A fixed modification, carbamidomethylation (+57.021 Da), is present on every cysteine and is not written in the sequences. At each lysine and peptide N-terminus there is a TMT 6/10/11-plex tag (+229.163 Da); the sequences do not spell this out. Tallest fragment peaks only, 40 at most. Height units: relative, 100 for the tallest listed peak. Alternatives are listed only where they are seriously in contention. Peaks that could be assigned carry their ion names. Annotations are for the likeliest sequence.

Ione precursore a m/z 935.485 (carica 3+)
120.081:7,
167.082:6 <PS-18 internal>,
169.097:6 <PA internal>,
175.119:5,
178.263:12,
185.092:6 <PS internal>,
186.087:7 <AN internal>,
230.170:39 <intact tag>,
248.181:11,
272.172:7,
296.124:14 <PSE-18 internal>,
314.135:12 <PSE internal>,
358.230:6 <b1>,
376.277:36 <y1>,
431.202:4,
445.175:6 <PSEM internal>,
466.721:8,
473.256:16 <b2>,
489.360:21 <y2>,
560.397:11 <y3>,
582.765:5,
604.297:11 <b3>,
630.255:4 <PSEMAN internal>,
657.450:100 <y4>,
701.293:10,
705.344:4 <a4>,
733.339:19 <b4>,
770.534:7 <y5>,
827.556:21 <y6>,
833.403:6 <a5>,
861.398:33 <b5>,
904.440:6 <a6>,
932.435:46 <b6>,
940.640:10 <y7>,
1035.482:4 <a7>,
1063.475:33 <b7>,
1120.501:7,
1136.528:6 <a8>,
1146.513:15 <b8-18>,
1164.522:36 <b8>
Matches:
1. QDMEQAMTPSEMANALGLPALK (0.99)
Modifications: only the fixed ones | Calculated mass: 2803.4324 Da | Explained intensity: 88% | Backbone bonds with an ion: 15 of 21

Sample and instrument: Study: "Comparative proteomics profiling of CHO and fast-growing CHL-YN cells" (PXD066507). The sample under study is from Cricetulus griseus. The enzyme used for digestion was trypsin. Mass spectrometer Orbitrap Fusion Lumos, fragmentation HCD.